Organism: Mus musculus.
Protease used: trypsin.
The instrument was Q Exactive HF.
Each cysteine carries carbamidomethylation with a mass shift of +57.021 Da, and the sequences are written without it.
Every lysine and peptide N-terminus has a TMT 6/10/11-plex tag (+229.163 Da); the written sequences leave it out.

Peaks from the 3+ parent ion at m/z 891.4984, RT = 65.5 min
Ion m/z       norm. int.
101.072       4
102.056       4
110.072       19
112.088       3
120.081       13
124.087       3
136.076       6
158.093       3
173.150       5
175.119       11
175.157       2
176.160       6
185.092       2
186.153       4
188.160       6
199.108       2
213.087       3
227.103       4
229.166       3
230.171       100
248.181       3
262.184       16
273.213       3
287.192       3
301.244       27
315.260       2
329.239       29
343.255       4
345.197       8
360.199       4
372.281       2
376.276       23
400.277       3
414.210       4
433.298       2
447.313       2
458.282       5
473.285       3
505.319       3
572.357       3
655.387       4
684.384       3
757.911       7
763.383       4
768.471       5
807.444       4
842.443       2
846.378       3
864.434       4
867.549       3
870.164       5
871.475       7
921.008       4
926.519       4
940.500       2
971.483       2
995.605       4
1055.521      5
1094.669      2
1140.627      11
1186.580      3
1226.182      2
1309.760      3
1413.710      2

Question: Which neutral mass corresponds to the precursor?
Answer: The value is 2671.473 Da, the product of (m/z − 1.00728) and 3.

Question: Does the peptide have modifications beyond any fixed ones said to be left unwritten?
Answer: Yes: oxidation on M14.

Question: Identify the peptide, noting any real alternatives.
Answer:
1. VPEEEKETNVQVLM(+15.99)VLGAGR (prob. 0.98)

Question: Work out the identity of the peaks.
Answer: imm Q = 101.072; imm E = 102.056; imm R-NH3 = 112.088; y1-NH3 = 158.093; y1 = 175.119; tag ion = 230.171; a1 = 301.244; b1 = 329.239; y4 = 360.199; y5 = 473.285; y6 = 572.357; y7-CH4SO = 655.387; b4 = 684.384; b9++ = 757.911; y8-CH4SO = 768.471; b10++ = 807.444; int PEEEK = 842.443; y9-CH4SO = 867.549; precursor-CH4SO+++ = 870.164; b11++ = 871.475; b12++ = 921.008; y10-CH4SO = 995.605; y11-CH4SO = 1094.669; y13-CH4SO = 1309.760

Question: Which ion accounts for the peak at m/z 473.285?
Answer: That peak, m/z 473.285, is y5: the last 5 residues (LGAGR), charge 1+.

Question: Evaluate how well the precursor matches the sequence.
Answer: The deviation from the calculated m/z of 891.4946 is +4.2 ppm.